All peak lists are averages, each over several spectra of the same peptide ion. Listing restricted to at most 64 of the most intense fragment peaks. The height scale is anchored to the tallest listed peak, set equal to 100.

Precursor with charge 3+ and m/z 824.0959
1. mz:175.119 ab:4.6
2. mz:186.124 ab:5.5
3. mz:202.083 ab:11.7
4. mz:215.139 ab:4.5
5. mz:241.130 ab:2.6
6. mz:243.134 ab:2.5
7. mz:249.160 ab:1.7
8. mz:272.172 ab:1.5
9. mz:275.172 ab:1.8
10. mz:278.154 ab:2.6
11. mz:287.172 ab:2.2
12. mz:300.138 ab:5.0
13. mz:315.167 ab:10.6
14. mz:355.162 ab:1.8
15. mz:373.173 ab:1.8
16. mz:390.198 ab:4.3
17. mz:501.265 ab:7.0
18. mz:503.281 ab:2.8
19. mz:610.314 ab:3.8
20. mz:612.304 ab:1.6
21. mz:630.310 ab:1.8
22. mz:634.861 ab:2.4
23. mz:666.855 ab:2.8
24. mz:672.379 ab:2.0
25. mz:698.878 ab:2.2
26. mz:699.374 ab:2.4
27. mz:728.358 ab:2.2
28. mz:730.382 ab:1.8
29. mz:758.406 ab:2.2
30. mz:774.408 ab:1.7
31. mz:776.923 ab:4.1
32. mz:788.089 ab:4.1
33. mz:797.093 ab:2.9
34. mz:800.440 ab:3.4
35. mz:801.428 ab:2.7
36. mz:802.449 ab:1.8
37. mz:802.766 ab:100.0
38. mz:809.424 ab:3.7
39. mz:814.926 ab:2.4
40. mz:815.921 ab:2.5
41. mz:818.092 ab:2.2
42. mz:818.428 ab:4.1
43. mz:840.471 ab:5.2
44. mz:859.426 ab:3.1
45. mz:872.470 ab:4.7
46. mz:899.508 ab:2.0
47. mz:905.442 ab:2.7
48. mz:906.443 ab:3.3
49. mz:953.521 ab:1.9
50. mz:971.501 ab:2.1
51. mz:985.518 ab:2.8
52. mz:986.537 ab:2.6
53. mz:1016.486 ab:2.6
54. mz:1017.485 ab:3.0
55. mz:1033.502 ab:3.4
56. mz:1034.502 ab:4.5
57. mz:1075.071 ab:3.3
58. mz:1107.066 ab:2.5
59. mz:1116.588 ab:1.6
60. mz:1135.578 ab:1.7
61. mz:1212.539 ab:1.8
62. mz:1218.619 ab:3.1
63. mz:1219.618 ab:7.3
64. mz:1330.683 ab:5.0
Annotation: 175.119 y1, 241.130 b2-NH3, 672.379 y6, 800.440 y7, 802.766 precursor-CH4SO 3+, 818.092 precursor-H2O 3+, 818.428 precursor-NH3 3+, 840.471 y16-CH4SO 2+, 872.470 y16 2+, 899.508 y8, 953.521 y18-CH4SO 2+, 985.518 y18 2+, 1075.071 y20-CH4SO 2+, 1107.066 y20 2+
Best match: TRGWPETRAALANM(ox)VQAAQNLR (high)
Modified residues: oxidation on M14
Calculated mass: 2469.2659 Da
Explained intensity: 46%
Protein: 5-methyltetrahydropteroyltriglutamate--homocysteine methyltransferase (metE, P25665)
Residues whose order the peaks leave open: T1-R2, G3-W4, P5-E6, T7-M14, A17-L21

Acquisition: Sample: Escherichia coli. Fragmentation mode: HCD.